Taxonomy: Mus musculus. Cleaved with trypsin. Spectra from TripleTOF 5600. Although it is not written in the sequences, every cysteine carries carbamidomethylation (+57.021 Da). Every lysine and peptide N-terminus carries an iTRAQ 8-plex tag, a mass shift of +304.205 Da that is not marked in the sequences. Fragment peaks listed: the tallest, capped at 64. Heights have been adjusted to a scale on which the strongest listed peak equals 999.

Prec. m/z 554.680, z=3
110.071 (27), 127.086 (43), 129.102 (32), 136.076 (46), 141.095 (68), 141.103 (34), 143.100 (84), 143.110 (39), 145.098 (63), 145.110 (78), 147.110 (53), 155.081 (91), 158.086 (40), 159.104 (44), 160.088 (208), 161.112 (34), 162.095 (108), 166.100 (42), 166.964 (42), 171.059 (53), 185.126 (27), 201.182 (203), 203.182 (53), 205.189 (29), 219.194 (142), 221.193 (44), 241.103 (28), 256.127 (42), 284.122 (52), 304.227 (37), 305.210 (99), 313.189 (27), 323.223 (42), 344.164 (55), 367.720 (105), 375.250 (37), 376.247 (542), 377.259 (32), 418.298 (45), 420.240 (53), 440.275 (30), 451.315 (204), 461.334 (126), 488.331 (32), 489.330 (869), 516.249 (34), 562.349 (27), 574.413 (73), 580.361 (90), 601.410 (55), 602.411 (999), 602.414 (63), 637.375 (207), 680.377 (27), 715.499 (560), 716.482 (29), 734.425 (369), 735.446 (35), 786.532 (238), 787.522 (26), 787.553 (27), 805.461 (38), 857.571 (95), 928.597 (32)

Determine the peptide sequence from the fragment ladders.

Precursor neutral mass is 1661.018 Da (m/z 554.680, charge state 3+).

With water plus a proton (19.018) as the starting point, the y ladder from the C-terminus reads:
y1 451.315: +432.297 = K(+304.21)
y2 580.361: +129.046 = E
y3 637.375: +57.014 = G
y4 734.425: +97.050 = P
y5 805.461: +71.036 = A
From the final y ion to the full peptide (MH+): 856.56 = a stretch that the mass alone does not identify

The b ladder begins at 1.007 (a proton) and is read from the N-terminus:
b1 376.247: +375.240 = A with the terminal +304.21
b2 489.330: +113.083 = L/I
b3 602.414: +113.084 = L/I
b4 715.499: +113.085 = L/I
b5 786.532: +71.033 = A
b6 857.571: +71.039 = A
b7 928.597: +71.026 = A

AIILAAAPGEK, calculated mass 1661.034 Da, is the peptide that was matched. The mass differences alone cannot distinguish L from I.

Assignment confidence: 99%
Assignments: {"127.09": "int. PG-CO", "155.08": "int. PG", "185.13": "int. LA", "284.12": "int. PGE", "305.21": "tag ion", "367.72": "y4 2+", "376.25": "b1", "451.32": "y1", "461.33": "a2", "489.33": "b2", "562.35": "y2-H2O", "574.41": "a3", "580.36": "y2", "602.41": "b3", "637.38": "y3", "715.50": "b4", "734.43": "y4", "786.53": "b5", "805.46": "y5", "857.57": "b6", "928.60": "b7"}